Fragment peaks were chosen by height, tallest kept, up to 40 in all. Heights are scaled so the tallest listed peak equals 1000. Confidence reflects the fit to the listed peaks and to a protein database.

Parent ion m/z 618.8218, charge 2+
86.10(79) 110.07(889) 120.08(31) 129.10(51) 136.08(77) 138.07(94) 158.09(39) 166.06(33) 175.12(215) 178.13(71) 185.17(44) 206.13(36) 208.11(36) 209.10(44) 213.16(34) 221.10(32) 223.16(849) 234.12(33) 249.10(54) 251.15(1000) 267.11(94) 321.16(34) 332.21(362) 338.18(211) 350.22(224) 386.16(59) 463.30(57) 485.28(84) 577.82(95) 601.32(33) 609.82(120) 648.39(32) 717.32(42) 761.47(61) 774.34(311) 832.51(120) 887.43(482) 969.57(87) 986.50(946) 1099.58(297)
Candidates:
  HLVIGYSEYR 99%
Molecular formula: C57H85N15O16 | Intensity explained: 84% | Backbone bonds with an ion: 7 of 9 | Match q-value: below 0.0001 | Neutral mass: 1235.629 Da | Order not fixed by the main ion series: Y6-E8
Interpreted peaks:
- y1, 175.12
- y2, 338.18
- y5, 717.32
- y6, 774.34
- y7, 887.43
- y8, 986.50
- y9, 1099.58
- b2, 251.15
- b3, 350.22
- b4, 463.30
- y1-NH3, 158.09
- y2-NH3, 321.16
- b3-H2O, 332.21
- a2, 223.16
- precursor-H2O 2+, 609.82
- internal LV-CO, 185.17
- internal LV, 213.16
- Imm-L/I, 86.10
- Imm-H, 110.07
- Imm-Y, 136.08

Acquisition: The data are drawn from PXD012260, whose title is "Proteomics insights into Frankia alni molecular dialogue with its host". Derived from Frankia alni ACN14a. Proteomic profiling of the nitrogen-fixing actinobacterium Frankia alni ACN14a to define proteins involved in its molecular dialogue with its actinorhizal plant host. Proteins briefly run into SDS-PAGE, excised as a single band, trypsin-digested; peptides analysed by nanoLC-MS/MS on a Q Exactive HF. Experimental condition: strain: ACN14a. Cleaved with trypsin.